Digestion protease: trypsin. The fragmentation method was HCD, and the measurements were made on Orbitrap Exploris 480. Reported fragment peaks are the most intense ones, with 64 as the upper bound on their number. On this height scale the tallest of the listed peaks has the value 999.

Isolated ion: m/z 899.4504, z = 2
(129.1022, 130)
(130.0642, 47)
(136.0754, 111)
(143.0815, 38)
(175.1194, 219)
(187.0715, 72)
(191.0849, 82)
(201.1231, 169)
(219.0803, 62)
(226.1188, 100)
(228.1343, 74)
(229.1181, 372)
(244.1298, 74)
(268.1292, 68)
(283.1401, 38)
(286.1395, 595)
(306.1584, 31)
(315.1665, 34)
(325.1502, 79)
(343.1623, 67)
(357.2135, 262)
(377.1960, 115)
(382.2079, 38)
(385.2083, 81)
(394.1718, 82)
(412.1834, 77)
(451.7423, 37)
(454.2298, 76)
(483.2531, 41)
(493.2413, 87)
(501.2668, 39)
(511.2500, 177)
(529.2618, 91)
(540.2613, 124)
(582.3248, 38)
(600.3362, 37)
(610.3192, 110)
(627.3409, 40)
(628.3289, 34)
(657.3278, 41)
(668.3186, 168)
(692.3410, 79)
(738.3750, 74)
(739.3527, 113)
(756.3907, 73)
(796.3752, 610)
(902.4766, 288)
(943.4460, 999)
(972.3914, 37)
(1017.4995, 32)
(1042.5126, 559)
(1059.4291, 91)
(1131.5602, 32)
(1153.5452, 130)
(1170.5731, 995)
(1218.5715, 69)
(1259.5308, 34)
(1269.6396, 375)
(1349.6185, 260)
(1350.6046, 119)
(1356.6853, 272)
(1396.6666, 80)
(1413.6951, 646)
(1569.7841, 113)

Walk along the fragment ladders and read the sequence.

The 2+ precursor ion, m/z 899.4504, has neutral mass 1796.886 Da.

Here is the y series, read from the C-terminus and starting from water plus a proton (19.018):
y1 175.1194: +156.1016 = R
y2 306.1584: +131.0390 = M
y3 377.1960: +71.0376 = A
y4 540.2613: +163.0653 = Y
y5 668.3186: +128.0573 = Q
y6 739.3527: +71.0341 = A
y7 796.3752: +57.0225 = G
y8 943.4460: +147.0708 = F
y9 1042.5126: +99.0666 = V
y10 1170.5731: +128.0605 = Q
y11 1269.6396: +99.0665 = V
y12 1356.6853: +87.0457 = S
y13 1413.6951: +57.0098 = G
y(n) 1569.7841: +156.0890 = a gap, perhaps R, or G + V
End of the y ladder to MH+: 228.11 = a gap, perhaps D + L/I, or E + V, or M + P

Reading the b ions from the N-terminus, with a proton (1.007) as the start:
b2 229.1181: +228.1108 = a gap, perhaps D + L/I, or E + V, or M + P
b3 286.1395: +57.0214 = G
b4 385.2083: +99.0688 = V
b6 529.2618: +144.0535 = a gap, perhaps G + S
b7 628.3289: +99.0671 = V
b8 756.3907: +128.0618 = Q

Putting the steps together: [228.1108 Da]GVGSVQVFGAQYAMR. This is not a full sequence.

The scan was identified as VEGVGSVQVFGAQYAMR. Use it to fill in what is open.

228.1108 Da is VE, whose residues add up to 228.111.
Peptide mass: 1796.888 Da (calculated).

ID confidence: 99%
Assignments: y8 at 943.4460, y10 at 1170.5731, y13 at 1413.6951, y7 at 796.3752, b3 at 286.1395, y9 at 1042.5126, y11 at 1269.6396, b2 at 229.1181, y12 at 1356.6853, a4 at 357.2135, y1 at 175.1194, b6-H2O at 511.2500, a2 at 201.1231, y5 at 668.3186, y10-NH3 at 1153.5452, y4 at 540.2613, y3 at 377.1960, y15 at 1569.7841, y6 at 739.3527, immonium Y at 136.0754, b7-H2O at 610.3192, int. VGS-H2O at 226.1188, b6 at 529.2618, b4 at 385.2083, y13-NH3 at 1396.6666, int. VQ at 228.1343, b8-H2O at 738.3750, int. VGS at 244.1298, b8 at 756.3907, int. EG at 187.0715, b3-H2O at 268.1292, int. EGVG at 343.1623, a6 at 501.2668, a7 at 600.3362, b7 at 628.3289, int. SVQ at 315.1665, y2 at 306.1584